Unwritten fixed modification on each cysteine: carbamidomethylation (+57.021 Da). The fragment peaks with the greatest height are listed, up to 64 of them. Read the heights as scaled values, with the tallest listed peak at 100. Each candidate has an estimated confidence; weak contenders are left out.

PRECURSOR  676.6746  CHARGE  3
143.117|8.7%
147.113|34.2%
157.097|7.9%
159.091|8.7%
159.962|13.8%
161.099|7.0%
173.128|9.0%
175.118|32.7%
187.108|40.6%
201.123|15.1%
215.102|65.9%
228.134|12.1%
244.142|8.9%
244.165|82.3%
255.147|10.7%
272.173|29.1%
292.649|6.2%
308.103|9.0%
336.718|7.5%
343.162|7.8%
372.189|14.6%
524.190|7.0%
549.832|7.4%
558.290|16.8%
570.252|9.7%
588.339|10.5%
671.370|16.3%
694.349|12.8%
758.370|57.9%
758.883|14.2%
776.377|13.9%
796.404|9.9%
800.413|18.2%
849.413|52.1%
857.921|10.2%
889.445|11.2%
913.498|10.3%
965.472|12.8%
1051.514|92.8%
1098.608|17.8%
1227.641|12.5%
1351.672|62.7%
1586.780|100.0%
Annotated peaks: [(147.113, "y1 +K"), (372.189, "y4 +D[Dehydrated]GA"), (558.290, "y6 +SV"), (671.370, "y7 +L"), (800.413, "y8 +E"), (913.498, "y9 +L"), (1098.608, "y11 +GK"), (1227.641, "y12 +E"), (694.349, "y13++ +C"), (758.370, "y15++ +GA"), (1586.780, "y16 +A"), (857.921, "y17++ +Q"), (215.102, "b2 +VD"), (201.123, "y2-NH3"), (849.413, "y17-NH3++"), (187.108, "a2"), (228.134, "internal VQ"), (343.162, "internal DVQ")]
Top candidate: VDVQAGACEGKLELSVD[Dehydrated]GAK
Probability: 85%
Could also be: other 15%
Modifications: dehydration on D17
Elemental formula: C85H142N24O31S
Monoisotopic mass: 2026.9994 Da
Mass error: +1.3 ppm
Explained intensity: 51%
Backbone bonds with an ion: 13 of 19
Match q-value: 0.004
Neutral mass: 2027.002 Da
Residues the ladder does not order: V1-D2, G6-A7, G10-K11, S15-V16, D17-A19

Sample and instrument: Taxon: Homo sapiens. The digest was prepared with trypsin. Mass spectrometer: Q Exactive. Fragment m/z values are singly charged equivalents where a charge could be assigned, and as recorded otherwise.